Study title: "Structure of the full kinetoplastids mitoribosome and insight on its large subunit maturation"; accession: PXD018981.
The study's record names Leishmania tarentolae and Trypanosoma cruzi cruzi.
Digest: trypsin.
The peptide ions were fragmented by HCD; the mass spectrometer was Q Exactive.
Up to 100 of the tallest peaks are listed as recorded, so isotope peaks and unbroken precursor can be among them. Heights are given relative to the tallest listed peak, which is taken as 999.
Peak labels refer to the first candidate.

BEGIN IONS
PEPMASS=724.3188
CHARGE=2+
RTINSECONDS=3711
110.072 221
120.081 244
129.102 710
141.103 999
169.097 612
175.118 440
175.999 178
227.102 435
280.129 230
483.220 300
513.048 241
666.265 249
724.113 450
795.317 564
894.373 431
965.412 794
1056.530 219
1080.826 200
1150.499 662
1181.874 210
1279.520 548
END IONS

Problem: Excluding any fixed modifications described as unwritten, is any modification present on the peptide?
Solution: Yes, it is modified: carbamidomethylation on C10.

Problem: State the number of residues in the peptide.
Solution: A total of 13 residues.

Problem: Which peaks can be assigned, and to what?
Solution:
m/z 175.118: y1 +R
m/z 666.265: y5
m/z 795.317: y6 +E
m/z 894.373: y7 +V
m/z 965.412: y8 +A
m/z 1150.499: y10 +GQ
m/z 1279.520: y11 +E
m/z 169.097: b2 +AP
m/z 483.220: b5 +EGQ
m/z 280.129: b3-H2O
m/z 141.103: a2
m/z 227.102: internal PE

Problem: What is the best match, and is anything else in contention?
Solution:
* APEGQAVEEC(cam)MAR | 0.99

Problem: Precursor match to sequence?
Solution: A theoretical m/z of 724.3189 puts the error at -0.1 ppm.

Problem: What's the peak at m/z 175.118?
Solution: Ion: y1. m/z: 175.118. Corresponds to the last residue (R), charge 1+.

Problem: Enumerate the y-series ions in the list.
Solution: y1, y5, y6, y7, y8, y10 and y11.

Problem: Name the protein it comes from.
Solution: ATP-dependent RNA helicase, putative (LtaPh_1710900, A0A640KDJ4, Leishmania tarentolae), residues 1526 to 1538.